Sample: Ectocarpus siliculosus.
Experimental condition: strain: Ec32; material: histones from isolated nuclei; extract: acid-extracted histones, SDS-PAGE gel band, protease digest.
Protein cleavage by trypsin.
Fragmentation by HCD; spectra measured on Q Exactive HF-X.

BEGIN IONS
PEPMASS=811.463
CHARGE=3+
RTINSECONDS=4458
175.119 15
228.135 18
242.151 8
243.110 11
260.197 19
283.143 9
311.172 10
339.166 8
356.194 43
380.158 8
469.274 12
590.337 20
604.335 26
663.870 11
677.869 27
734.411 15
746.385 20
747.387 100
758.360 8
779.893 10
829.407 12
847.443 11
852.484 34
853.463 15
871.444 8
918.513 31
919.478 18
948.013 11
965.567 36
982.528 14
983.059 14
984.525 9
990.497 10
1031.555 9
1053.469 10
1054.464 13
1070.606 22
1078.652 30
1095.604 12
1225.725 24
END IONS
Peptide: LNQLKPVNYHFIIGSSTFLLK - high
Matched intensity: 53%
Measured neutral mass: 2431.367 Da
Order not fixed by the main ion series: L1-N2, P6-Y9, G14-L19, L20-K21
Fragment ions:
b3 356.19
y9 965.57
y8 852.48
y16^2+ 918.51
y10 1078.65
b11^2+ 677.87
b10^2+ 604.34
y11 1225.73
b9 1070.61
y2 260.20
b2 228.14
b12^2+ 734.41
b4 469.27
b17-H2O^2+ 948.01
int(NQ) 243.11
int(PVN) 311.17
int(QL) 242.15
int(PVNYHF) 758.36
b3-NH3 339.17